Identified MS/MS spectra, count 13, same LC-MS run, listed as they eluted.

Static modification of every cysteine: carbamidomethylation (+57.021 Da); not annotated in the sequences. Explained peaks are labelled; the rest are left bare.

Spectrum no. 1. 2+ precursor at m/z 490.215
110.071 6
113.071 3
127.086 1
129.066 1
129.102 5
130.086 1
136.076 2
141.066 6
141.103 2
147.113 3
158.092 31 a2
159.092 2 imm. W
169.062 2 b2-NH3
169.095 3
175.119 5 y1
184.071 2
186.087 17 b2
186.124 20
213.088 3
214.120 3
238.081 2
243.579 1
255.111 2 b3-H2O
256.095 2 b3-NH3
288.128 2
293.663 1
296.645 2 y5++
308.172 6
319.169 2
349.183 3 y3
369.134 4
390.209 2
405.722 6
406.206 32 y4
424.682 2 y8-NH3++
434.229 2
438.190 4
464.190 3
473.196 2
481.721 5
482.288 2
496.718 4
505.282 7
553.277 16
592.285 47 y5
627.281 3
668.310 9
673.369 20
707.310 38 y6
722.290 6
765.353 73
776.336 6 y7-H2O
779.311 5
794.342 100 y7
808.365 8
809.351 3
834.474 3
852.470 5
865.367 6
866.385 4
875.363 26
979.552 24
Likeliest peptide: NASDWGSSR [0.99]
Calculated monoisotopic mass: 978.4155 Da
Protein match: LP18708p (nocte, Q9W2U7)
Position in protein: 1111-1119
Neutral mass: 978.415 Da

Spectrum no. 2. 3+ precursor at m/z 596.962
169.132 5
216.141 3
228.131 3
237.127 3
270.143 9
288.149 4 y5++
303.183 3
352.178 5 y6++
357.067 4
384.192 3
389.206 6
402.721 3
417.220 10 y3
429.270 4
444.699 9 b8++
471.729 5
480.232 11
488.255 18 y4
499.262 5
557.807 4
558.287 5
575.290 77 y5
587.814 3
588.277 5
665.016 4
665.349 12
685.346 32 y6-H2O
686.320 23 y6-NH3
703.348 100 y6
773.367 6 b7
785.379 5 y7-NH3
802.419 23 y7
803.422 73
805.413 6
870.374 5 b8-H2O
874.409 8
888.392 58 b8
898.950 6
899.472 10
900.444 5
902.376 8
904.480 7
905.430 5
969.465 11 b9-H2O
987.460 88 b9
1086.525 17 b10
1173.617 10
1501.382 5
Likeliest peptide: IKEETGDDVVQSANQR [0.99]
Calculated monoisotopic mass: 1787.8650 Da
Protein match: Centrosomin's beautiful sister, isoform A (Golgin97, Q7K4K7)
Position in protein: 9-24
Neutral mass: 1787.864 Da

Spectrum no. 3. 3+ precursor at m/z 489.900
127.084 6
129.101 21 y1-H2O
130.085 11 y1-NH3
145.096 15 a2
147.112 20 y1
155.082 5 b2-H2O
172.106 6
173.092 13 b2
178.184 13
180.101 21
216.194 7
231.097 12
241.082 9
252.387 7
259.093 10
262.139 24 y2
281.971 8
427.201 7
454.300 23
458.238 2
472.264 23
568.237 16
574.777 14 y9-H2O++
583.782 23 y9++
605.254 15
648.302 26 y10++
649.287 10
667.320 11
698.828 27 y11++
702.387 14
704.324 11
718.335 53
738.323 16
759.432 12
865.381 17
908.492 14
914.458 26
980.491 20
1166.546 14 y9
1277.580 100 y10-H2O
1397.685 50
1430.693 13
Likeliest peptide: ATEEEEKEFIDK [0.90]
Calculated monoisotopic mass: 1466.6777 Da
Protein match: La protein homolog (La, P40796)
Position in protein: 339-350
Neutral mass: 1466.678 Da

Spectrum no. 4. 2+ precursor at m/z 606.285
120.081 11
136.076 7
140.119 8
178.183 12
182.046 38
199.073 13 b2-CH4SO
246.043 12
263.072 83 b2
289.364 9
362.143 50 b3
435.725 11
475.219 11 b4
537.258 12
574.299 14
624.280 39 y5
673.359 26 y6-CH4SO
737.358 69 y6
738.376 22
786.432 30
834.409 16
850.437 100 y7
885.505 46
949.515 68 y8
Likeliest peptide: DM[Oxidation]VLLNTM[Oxidation]DK [0.90]
Calculated monoisotopic mass: 1210.5574 Da
Protein match: 2-oxoisovalerate dehydrogenase subunit alpha (Bckdha, Q9VHB8)
Position in protein: 100-109
Neutral mass: 1210.555 Da

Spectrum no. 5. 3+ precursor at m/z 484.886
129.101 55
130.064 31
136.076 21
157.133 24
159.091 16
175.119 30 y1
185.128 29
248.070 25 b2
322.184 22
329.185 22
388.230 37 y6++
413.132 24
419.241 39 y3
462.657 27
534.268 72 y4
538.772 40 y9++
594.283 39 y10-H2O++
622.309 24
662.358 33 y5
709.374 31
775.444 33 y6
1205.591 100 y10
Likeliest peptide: SCEGEDLKDFPR [0.99]
Calculated monoisotopic mass: 1451.6351 Da
Protein match: RH45818p (SPARC, Q8SY75)
Position in protein: 170-181
Neutral mass: 1451.636 Da

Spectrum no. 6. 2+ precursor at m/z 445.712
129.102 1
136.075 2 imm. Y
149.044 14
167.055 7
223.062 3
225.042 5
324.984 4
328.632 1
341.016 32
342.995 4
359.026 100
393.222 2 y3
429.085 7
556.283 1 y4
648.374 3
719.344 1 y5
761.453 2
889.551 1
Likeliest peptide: GNYYAFR [0.90]
Calculated monoisotopic mass: 889.4083 Da
Protein match: Gag protein (gag, O96739)
Position in protein: 274-280
Neutral mass: 889.409 Da

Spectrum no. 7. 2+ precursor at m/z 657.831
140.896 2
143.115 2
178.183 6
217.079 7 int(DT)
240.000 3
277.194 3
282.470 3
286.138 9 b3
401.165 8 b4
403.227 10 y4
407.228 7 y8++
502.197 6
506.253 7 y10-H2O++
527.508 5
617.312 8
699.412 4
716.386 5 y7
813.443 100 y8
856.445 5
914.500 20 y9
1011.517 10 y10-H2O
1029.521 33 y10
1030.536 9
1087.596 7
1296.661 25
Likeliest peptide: DGLDTPVDVGQAK [0.90]
Calculated monoisotopic mass: 1313.6463 Da
Protein match: Annexin B10 (AnxB10, P22465)
Position in protein: 162-174
Neutral mass: 1313.647 Da

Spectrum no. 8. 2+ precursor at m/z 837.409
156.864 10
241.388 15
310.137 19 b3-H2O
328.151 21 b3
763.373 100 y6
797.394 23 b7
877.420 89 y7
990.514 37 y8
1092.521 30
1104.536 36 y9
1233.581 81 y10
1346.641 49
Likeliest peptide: PTEIENINPNVYDR [0.90]
Calculated monoisotopic mass: 1672.8057 Da
Neutral mass: 1672.803 Da

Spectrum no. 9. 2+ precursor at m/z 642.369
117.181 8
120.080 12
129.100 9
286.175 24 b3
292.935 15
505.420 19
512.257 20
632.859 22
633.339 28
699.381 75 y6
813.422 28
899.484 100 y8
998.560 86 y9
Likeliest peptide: TAIVTVGELQPR [0.90]
Calculated monoisotopic mass: 1282.7245 Da
Protein match: LD29573p (Rexo5, Q9VRX7)
Position in protein: 554-565
Neutral mass: 1282.723 Da

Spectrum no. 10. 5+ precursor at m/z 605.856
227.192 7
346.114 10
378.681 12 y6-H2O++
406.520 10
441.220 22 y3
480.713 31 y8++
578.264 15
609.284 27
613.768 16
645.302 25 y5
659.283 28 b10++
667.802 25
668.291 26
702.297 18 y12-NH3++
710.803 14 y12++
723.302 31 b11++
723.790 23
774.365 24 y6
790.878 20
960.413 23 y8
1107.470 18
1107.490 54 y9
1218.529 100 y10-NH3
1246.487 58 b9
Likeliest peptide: TWHTEHFFCAQCGQQFGEEGFHER [0.90]
Calculated monoisotopic mass: 3024.2456 Da
Neutral mass: 3024.244 Da

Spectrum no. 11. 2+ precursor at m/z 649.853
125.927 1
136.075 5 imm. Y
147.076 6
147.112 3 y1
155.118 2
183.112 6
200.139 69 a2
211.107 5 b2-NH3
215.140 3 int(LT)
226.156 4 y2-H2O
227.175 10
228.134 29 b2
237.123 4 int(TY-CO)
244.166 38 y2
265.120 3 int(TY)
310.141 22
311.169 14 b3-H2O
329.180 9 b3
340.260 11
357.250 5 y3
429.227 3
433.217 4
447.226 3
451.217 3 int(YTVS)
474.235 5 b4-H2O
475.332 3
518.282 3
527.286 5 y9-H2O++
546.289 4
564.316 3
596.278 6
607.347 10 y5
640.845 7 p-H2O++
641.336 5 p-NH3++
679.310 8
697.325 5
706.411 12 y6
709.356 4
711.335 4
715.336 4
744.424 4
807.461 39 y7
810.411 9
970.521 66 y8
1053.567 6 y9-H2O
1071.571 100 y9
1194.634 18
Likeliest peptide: NLTYTVSYIPK [0.99]
Calculated monoisotopic mass: 1297.6918 Da
Protein match: Filamin-A (cher, Q9VEN1)
Position in protein: 312-322
Neutral mass: 1297.691 Da

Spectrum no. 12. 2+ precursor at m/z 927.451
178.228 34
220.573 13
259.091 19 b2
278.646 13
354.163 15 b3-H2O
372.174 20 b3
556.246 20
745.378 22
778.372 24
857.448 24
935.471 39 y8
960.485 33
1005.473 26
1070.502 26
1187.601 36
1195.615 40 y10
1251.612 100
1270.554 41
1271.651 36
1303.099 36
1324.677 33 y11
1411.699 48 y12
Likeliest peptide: EEIASEFLNTVNSCIK [0.90]
Calculated monoisotopic mass: 1852.8877 Da
Protein match: E3 SUMO-protein ligase RanBP2 (Nup358, A0A0B4K7J2)
Position in protein: 2680-2695
Neutral mass: 1852.887 Da

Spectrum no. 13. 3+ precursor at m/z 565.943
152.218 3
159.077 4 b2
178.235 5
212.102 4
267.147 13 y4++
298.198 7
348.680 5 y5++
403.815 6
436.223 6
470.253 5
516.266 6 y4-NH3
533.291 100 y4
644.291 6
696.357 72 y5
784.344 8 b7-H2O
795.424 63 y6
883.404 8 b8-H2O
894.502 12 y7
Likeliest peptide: GTYFDFAVVYPNFR [0.90]
Calculated monoisotopic mass: 1694.8093 Da
Protein match: Histone deacetylase complex subunit SAP18 (Bin1, Q9VEX9)
Position in protein: 81-94
Neutral mass: 1694.807 Da

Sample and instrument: The sample comes from Drosophila melanogaster. Experimental condition: strain: S2 cells; material: nuclear extract; extract: immunoprecipitation eluate. Peptides were produced with trypsin as the protease. Spectra from Orbitrap Fusion Lumos.